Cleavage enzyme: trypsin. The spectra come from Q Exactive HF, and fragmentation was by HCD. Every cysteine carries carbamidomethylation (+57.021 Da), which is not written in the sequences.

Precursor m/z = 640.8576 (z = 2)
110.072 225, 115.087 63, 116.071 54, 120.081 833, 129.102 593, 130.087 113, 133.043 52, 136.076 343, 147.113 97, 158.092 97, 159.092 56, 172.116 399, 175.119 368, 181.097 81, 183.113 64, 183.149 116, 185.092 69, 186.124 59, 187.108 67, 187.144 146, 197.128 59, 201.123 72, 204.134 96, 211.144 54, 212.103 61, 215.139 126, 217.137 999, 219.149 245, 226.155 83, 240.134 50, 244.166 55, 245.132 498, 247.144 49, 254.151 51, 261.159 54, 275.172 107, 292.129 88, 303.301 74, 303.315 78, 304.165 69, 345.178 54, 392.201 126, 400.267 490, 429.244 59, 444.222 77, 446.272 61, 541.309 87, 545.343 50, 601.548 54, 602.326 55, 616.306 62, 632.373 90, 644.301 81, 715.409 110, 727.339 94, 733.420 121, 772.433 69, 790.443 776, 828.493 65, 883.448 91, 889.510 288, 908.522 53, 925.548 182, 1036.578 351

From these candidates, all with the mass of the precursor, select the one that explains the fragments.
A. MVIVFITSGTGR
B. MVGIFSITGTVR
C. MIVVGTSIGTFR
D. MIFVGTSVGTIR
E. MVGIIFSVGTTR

D.

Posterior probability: 0.99
Fragment assignments:
175.119 y1
446.272 y4
545.343 y5
632.373 y6
733.420 y7
790.443 y8
889.510 y9
1036.578 y10
245.132 b2
392.201 b3
158.092 y1-NH3
429.244 y4-NH3
715.409 y7-H2O
772.433 y8-H2O
217.137 a2
187.108 SV internal
187.144 TI-CO internal
197.128 TI-H2O internal
215.139 TI internal
219.149 FV-CO internal
247.144 FV internal
261.159 IF internal
304.165 FVG internal
345.178 VGTS internal
120.081 imm(F)